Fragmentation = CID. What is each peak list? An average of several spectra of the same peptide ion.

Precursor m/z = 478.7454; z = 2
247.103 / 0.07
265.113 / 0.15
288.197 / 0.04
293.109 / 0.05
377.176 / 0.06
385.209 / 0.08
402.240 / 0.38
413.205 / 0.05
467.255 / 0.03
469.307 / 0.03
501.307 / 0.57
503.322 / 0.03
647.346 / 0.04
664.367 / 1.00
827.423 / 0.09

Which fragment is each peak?
288.197 (y2); 402.240 (y3); 501.307 (y4); 664.367 (y5); 827.423 (y6); 293.109 (b2); 647.346 (y5-NH3); 265.113 (a2); 377.176 (int. YVN)

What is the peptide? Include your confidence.
EYYVNIR
Estimated confidence: very high, 99%
Alternatives: nothing close

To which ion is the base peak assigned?
m/z 664.367: y5, the last 5 residues (YVNIR), charge 1+.

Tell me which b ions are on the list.
b2.

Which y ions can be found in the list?
y2, y3, y4, y5 and y6.

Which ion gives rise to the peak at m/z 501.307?
Peak at m/z 501.307, assigned y4: the last 4 residues (VNIR), charge 1+.